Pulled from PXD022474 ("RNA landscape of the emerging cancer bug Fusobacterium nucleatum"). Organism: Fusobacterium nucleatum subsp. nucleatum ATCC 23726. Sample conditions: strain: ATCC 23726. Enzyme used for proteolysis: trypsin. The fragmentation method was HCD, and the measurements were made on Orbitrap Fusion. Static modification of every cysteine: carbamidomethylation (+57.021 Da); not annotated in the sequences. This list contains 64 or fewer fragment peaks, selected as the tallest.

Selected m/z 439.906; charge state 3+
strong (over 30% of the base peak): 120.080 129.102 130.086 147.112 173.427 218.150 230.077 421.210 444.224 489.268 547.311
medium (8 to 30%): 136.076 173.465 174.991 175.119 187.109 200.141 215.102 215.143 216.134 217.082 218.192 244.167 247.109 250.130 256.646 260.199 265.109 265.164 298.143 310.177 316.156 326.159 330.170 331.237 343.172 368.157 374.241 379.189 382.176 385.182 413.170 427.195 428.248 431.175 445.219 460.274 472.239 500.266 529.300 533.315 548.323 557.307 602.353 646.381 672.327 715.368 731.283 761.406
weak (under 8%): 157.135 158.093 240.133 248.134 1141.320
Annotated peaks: 147.112 [y1 +K]; 218.150 [y2 +A]; 331.237 [y3 +I]; 460.274 [y4 +E]; 547.311 [y5 +S]; 646.381 [y6 +V]; 761.406 [y7 +D]; 216.134 [b2 +SK]; 444.224 [b4 +NN]; 557.307 [b5 +I]; 672.327 [b6 +D]; 129.102 [y1-H2O]; 130.086 [y1-NH3]; 200.141 [y2-H2O]; 529.300 [y5-H2O]; 427.195 [b4-NH3]; 421.210 [b8-NH3^2]; 330.170 [int SEI]
Sequence: SKNNIDVSEIAK [high]
Molecular formula: C55H96N16O21
Bonds covered: 9 of 11
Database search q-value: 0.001
From protein: DHHA1 domain protein (HMPREF0397_1870, D5RF85)
Residues: 302-313
Organism: Fusobacterium nucleatum
Order not shown by the fragments: S1-K2